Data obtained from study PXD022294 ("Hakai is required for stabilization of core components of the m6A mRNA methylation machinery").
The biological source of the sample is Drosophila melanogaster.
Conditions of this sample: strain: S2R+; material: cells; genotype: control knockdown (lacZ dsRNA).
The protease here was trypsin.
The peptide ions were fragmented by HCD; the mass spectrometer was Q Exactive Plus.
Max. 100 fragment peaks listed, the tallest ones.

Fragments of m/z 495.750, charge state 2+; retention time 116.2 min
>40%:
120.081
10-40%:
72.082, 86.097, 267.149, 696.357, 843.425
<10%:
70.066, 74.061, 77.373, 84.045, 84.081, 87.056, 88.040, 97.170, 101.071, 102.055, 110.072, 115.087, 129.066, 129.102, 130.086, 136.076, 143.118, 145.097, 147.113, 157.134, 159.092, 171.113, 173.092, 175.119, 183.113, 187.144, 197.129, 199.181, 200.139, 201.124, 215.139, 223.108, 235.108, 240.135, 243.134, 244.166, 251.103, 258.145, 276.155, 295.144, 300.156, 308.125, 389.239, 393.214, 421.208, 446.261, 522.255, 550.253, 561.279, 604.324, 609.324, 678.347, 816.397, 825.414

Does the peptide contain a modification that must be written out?
No.

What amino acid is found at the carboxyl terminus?
Residue: lysine (K).

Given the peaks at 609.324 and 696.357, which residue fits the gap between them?
Observed 87.033, residue mass 87.032, matched to serine (S).

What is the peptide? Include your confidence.
FFSYGLEK
Match probability: 99%

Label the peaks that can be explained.
- 120.081: imm. F
- 267.149: a2
- 696.357: y6
- 86.097: imm. L/I
- 843.425: y7
- 446.261: y4
- 295.144: b2
- 129.102: y1-H2O
- 276.155: y2
- 136.076: imm. Y
- 147.113: y1
- 609.324: y5
- 84.081: imm. K-NH3
- 258.145: y2-H2O
- 308.125: internal SYG
- 84.045: imm. E-H2O
- 102.055: imm. E
- 130.086: y1-NH3
- 223.108: internal SY-CO
- 825.414: y7-H2O
- 171.113: internal GL
- 678.347: y6-H2O
- 389.239: y3
- 251.103: internal SY
- 235.108: internal FS
- 143.118: internal GL-CO
- 300.156: internal GLE
- 421.208: internal SYGL
- 215.139: internal LE-CO
- 243.134: internal LE

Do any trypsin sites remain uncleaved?
No missed sites.